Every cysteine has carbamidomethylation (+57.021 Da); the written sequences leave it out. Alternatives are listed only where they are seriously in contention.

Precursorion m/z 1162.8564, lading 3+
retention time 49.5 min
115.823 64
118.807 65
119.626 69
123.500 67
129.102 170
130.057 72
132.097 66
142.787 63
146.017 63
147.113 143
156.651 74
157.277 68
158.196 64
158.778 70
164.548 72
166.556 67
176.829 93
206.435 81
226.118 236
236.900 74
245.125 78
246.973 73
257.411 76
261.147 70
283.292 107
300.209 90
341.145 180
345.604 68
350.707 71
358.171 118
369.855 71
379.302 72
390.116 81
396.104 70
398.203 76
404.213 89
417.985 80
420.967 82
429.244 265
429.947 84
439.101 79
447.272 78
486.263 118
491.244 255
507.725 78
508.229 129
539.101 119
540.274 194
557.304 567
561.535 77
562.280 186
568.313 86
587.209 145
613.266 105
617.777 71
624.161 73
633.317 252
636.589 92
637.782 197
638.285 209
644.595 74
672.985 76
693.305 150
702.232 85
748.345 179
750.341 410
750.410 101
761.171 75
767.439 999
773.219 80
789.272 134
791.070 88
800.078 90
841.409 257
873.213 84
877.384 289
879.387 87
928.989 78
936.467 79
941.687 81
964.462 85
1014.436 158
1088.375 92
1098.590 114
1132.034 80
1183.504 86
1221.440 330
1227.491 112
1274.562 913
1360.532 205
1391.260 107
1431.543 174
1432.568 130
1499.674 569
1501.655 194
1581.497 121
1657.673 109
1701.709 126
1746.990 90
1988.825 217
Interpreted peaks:
y1+: 147.113
y4+: 404.213
y5+: 491.244
y6+: 562.280
y7+: 633.317
y8+: 748.345
y9+: 877.384
y10+: 1014.436
y10++: 507.725
y12+: 1274.562
y12++: 637.782
y14+: 1499.674
y14++: 750.341
y16+: 1701.709
b5+: 429.244
b6+: 557.304
b8+: 767.439
y1-H2O+: 129.102
y13-NH3++: 693.305
b6-NH3+: 540.274
b8-NH3+: 750.410
internal QP: 226.118
internal PEN: 341.145
internal SAAQ: 358.171
internal PENMD: 587.209
y10++ M+1: 508.229
y12++ M+1: 638.285
Proposed peptide: KASAAQPIPENMDNSMVSDPQPYHEDAASGAEK picked at isotope +1 (0.60); KASAAQPIPENMDN[+0.9840]SMVSDPQPYHEDAASGAEK (0.20); KASAAQPIPEN[+0.9840]MDNSMVSDPQPYHEDAASGAEK (0.10)
Source protein: Acrosomal protein KIAA1210 (KIAA1210, Q9ULL0) | Protein's organism: Homo sapiens | Observed mass: 3485.547 Da (M+1 peak)

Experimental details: The sample was taken from Homo sapiens. Sample details: clinical group: histologically normal; time: adult; material: testis; extract: basic reversed-phase peptide fractionation; method: basic reversed-phase fractionation, LTQ Orbitrap Elite; fraction: 18. The protease used was trypsin. The fragments were produced by HCD.